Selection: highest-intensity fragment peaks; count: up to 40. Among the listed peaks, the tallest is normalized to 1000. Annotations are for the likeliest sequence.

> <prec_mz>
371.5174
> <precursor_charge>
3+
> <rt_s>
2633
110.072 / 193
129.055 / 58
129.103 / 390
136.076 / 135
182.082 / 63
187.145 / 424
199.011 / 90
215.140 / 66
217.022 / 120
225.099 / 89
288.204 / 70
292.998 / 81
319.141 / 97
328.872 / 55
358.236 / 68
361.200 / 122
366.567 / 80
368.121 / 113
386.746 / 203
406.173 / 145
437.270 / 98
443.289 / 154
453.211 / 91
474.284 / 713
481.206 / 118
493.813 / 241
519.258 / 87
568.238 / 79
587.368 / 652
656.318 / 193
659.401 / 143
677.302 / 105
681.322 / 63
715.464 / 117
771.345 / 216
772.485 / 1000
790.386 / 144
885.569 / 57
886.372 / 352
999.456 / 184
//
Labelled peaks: y1 +Y at 182.082; y2 +H at 319.141; y3 +S at 406.173; y4 +I at 519.258; y5 +H at 656.318; y6 +D at 771.345; y7 +D at 886.372; y8 +L at 999.456; int(DDH) at 368.121; int(DHIS) at 453.211; int(LDDH) at 481.206; H immonium at 110.072; Y immonium at 136.076
Top candidate: ILDDHISHY (0.99)
Mods: none
Monoisotopic mass: 1111.5298 Da
Precursor error: +0.5 ppm
Explained intensity: 27%
Backbone bonds with an ion: 8 of 8
From protein: Mesoderm-specific transcript homolog protein (MEST, Q5EB52)
Organism: Homo sapiens
Likely co-fragmented peptide: KTLGKLWRL (3+), giving y2 at 288.204; y3 at 474.284; y4 at 587.368; y5 at 715.464; y6 at 772.485; y7 at 885.569

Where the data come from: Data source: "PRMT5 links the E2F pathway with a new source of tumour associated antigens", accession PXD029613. Taxon: Homo sapiens. Immunopeptidomics of HLA class I peptides from HCT116 colon cancer cells treated with the PRMT5 inhibitor T1-44 or DMSO vehicle. The aim is to find retained-intron-derived peptides presented on MHC class I after PRMT5 inhibition. Measurement was carried out with no protease digestion. Spectra from Orbitrap Fusion Lumos.